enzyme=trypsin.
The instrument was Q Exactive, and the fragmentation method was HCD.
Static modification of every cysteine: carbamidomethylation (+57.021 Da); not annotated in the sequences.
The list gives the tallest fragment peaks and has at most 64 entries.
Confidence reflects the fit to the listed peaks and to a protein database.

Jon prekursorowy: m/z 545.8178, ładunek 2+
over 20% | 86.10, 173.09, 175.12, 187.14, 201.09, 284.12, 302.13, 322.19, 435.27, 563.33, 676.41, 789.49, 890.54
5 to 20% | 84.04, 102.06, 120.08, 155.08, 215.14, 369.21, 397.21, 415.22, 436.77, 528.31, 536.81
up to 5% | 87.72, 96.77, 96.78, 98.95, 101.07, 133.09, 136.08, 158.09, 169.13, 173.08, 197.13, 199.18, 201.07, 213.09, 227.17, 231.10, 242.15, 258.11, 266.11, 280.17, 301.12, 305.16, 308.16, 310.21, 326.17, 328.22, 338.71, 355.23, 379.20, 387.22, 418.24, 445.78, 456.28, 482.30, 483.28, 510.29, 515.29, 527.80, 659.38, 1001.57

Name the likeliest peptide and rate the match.
AETLLQLFR 99%

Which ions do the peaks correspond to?
84.04 (immonium E-H2O), 86.10 (immonium L/I), 101.07 (immonium Q), 102.06 (immonium E), 120.08 (immonium F), 158.09 (y1-NH3), 173.09 (a2), 175.12 (y1), 187.14 (int TL-CO), 197.13 (int TL-H2O), 199.18 (int LL-CO), 201.09 (b2), 213.09 (int ET-H2O), 215.14 (int TL), 227.17 (int LL), 231.10 (int ET), 242.15 (int LQ), 284.12 (b3-H2O), 302.13 (b3), 305.16 (y2-NH3), 310.21 (int TLL-H2O), 322.19 (y2), 328.22 (int TLL), 338.71 (y5^2), 355.23 (int LLQ), 387.22 (a4), 397.21 (b4-H2O), 415.22 (b4), 418.24 (y3-NH3), 435.27 (y3), 436.77 (y7-H2O^2), 445.78 (y7^2), 456.28 (int TLLQ), 510.29 (y8^2), 528.31 (b5), 536.81 (prec-H2O^2), 563.33 (y4), 659.38 (y5-NH3), 676.41 (y5), 789.49 (y6), 890.54 (y7), 1001.57 (y8-H2O)

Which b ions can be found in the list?
b2, b3, b4 and b5.

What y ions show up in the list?
y1, y2, y3, y4, y5, y6, y7 and y8.

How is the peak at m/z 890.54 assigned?
m/z 890.54, ion y7, the last 7 residues (TLLQLFR), charge 1+.